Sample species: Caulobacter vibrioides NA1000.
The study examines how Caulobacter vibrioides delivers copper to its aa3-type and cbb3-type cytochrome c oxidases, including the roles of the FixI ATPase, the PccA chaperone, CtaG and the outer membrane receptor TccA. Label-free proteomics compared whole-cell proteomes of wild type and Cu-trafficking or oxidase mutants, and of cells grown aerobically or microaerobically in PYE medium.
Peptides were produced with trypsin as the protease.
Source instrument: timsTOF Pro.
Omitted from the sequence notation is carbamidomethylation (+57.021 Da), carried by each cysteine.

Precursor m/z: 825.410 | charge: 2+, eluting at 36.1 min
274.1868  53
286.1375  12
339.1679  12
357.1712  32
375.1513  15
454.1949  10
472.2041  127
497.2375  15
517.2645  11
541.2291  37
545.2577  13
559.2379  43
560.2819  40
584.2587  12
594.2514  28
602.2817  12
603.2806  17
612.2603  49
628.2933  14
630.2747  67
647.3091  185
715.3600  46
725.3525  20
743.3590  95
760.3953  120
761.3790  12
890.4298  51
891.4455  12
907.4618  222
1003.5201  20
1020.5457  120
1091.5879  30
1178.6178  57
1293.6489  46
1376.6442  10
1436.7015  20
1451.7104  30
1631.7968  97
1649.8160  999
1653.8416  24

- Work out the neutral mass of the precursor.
  It comes to 1648.805 Da, via (m/z − 1.00728) × 2.

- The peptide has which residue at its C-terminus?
  Arginine, i.e. R.

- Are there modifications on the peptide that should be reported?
  None to report.

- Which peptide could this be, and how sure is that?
  PTSADSALFLSNGDVR
Probability: 0.99

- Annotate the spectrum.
  y2 +VR (274.1868), y5 +NGD (560.2819), y6 +S (647.3091), y7 +L (760.3953), y8 +F (907.4618), y9 +L (1020.5457), y10 +A (1091.5879), y11 +S (1178.6178), y12 +D (1293.6489), y14 +SA (1451.7104), b3 +PTS (286.1375), b4 +A (357.1712), b5 +D (472.2041), b6 +S (559.2379), b7 +A (630.2747), b8 +L (743.3590), b9 +F (890.4298), b10 +L (1003.5201), b14 (1376.6442), b4-H2O (339.1679), b5-H2O (454.1949), b6-H2O (541.2291), b7-H2O (612.2603), b8-H2O (725.3525), a7 (602.2817), a8 (715.3600), prec (1649.8160), int TSAD (375.1513)

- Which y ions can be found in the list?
  y2, y5, y6, y7, y8, y9, y10, y11, y12 and y14.

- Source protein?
  TonB-dependent receptor (CCNA_02910, A0A0H3CBS1), residues 274 to 289.

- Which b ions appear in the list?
  b3, b4, b5, b6, b7, b8, b9, b10 and b14.

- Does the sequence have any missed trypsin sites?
  Missed cleavages: none.